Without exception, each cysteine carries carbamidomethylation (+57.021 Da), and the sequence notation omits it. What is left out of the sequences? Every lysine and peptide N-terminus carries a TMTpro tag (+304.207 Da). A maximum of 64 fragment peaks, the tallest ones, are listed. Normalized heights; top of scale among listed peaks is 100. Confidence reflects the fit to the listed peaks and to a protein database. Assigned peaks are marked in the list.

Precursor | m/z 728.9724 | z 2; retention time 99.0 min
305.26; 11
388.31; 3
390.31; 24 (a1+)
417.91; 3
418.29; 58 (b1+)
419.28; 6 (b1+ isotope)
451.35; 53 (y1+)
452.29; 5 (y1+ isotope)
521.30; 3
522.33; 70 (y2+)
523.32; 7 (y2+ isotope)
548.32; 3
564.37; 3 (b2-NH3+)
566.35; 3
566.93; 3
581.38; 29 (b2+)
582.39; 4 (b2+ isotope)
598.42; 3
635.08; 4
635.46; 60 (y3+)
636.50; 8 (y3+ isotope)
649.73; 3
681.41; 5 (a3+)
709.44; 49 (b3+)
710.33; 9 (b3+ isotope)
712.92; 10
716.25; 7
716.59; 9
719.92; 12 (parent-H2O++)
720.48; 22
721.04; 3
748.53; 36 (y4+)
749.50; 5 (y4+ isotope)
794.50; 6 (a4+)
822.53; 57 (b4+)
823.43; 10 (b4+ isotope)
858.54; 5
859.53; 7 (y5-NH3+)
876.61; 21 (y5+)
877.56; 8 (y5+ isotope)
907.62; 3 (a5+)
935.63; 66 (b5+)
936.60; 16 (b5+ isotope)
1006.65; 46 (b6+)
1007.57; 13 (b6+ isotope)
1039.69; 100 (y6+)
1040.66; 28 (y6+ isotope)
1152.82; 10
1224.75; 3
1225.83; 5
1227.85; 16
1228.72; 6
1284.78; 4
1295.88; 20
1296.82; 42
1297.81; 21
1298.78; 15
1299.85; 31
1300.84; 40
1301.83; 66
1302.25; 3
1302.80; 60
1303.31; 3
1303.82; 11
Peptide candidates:
1. IYQLLAK | 99%
Monoisotopic mass: 1455.9310 Da; Error: -0.5 ppm; Share of listed intensity explained: 65%; From protein: Condensin complex subunit 1 (NCAPD2, Q15021); Residues: 520-526; Order taken from the database: none

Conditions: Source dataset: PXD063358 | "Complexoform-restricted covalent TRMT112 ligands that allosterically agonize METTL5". Sample from Homo sapiens. Recorded for this sample: strain: Ramos; material: cells; extract: streptavidin enrichment of probe-labelled proteins (protein-directed ABPP); method: TMT multiplex, MS3, Orbitrap; multiplexed conditions: DMSO or competitors FWG-1A, FWG-1B, FWG-2A, FWG-2B (50 µM, 3 h) followed by alkyne probes FWG-3A, FWG-3B, FWG-4A, FWG-4B (10 µM, 1 h); fraction: 01. Enzyme: trypsin. MS/MS fragmentation: CID. Expect fragment mass errors of up to 0.5 m/z.